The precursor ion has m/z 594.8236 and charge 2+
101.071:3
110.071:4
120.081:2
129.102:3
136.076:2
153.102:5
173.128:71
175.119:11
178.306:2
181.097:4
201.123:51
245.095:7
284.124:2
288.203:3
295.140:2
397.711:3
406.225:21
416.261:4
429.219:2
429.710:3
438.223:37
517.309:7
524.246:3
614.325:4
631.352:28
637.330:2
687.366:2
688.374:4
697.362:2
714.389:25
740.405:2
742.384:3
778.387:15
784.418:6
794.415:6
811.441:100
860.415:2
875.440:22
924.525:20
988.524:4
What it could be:
#1 TVLPM(ox)NTQIR [0.99]
Molecular formula: C50H89N15O16S | Calculated mass: 1187.6332 Da | Precursor mass error: -0.5 ppm | Intensity explained: 88% | Backbone bonds with an ion: 8 of 9 | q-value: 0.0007
Fragment matches: imm Q at 101.071, a2 at 173.128, y1 at 175.119, b2 at 201.123, internal PM(ox) at 245.095, y2 at 288.203, y7-CH4SO(2+) at 406.225, y3 at 416.261, y7-H2O(2+) at 429.219, y7-NH3(2+) at 429.710, y7(2+) at 438.223, y4 at 517.309, y5-NH3 at 614.325, y5 at 631.352, y6-CH4SO at 714.389, y6 at 778.387, y7-CH4SO at 811.441, y7 at 875.440, y8-CH4SO at 924.525, y8 at 988.524

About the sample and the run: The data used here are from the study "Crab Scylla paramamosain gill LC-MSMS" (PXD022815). Derived from Scylla paramamosain. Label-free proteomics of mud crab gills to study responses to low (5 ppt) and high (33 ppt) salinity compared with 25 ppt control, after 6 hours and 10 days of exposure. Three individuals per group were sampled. Protein cleavage by trypsin. The instrument in this experiment was Orbitrap Fusion Lumos; ions were fragmented by HCD.